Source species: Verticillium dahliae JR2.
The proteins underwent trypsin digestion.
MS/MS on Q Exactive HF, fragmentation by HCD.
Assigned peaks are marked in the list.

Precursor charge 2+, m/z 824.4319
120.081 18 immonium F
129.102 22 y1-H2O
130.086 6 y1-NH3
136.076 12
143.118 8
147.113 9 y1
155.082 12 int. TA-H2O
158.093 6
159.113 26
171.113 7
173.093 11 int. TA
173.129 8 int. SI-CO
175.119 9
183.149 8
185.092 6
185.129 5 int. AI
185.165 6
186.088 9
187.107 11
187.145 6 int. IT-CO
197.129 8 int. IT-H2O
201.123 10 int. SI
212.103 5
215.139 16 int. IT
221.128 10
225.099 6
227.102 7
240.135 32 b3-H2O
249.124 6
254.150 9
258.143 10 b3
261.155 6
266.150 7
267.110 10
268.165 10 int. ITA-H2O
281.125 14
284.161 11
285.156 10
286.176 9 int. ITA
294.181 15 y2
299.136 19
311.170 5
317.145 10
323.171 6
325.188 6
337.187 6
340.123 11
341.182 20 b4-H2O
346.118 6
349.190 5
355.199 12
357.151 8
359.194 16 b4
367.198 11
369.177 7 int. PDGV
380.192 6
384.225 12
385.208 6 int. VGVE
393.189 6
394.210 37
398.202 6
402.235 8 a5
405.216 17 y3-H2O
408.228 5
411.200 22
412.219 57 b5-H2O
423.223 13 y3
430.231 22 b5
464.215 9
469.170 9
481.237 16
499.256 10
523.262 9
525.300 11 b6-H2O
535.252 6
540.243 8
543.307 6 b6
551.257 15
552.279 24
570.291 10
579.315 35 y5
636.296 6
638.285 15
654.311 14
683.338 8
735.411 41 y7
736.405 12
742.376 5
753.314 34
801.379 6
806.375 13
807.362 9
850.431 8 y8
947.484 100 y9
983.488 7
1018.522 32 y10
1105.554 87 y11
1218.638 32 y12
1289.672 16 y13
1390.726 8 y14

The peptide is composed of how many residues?
17 residues.

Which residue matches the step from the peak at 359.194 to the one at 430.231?
Gap 71.037: alanine (A), residue mass 71.037.

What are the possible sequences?
#1 GSITAISAPDGVGVEFK (prob. 0.99)